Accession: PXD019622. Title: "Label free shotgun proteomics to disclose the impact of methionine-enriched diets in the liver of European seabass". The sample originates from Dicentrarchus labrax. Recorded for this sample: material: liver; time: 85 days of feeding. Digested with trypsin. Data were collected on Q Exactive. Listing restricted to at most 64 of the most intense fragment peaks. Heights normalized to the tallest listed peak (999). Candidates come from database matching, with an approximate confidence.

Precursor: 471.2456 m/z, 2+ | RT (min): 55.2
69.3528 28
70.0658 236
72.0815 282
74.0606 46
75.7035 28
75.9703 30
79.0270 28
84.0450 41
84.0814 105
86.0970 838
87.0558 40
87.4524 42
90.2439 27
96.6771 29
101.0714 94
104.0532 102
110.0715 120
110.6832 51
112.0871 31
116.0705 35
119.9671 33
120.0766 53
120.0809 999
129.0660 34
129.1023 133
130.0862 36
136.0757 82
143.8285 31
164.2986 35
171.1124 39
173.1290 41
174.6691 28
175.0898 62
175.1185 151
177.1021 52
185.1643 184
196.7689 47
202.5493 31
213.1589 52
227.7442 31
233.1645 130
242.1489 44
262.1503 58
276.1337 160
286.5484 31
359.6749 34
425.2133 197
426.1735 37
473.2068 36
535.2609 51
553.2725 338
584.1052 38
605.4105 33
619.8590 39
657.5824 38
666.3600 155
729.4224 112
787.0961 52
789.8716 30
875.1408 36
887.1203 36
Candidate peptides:
#1 AGFLQYSR - confident
Modifications: none
Chemical formula: C43H64N12O12
Matched intensity: 54%
Observed mass: 940.477 Da
Assignments: 84.0450 = imm(Q-17) | 86.0970 = imm(L/I) | 101.0714 = a2 | 112.0871 = imm(R-17) | 120.0809 = imm(F) | 129.0660 = b2 | 136.0757 = imm(Y) | 175.1185 = y1 | 242.1489 = internal-LQ | 262.1503 = y2 | 276.1337 = b3 | 425.2133 = y3 | 535.2609 = y4-18 | 553.2725 = y4 | 666.3600 = y5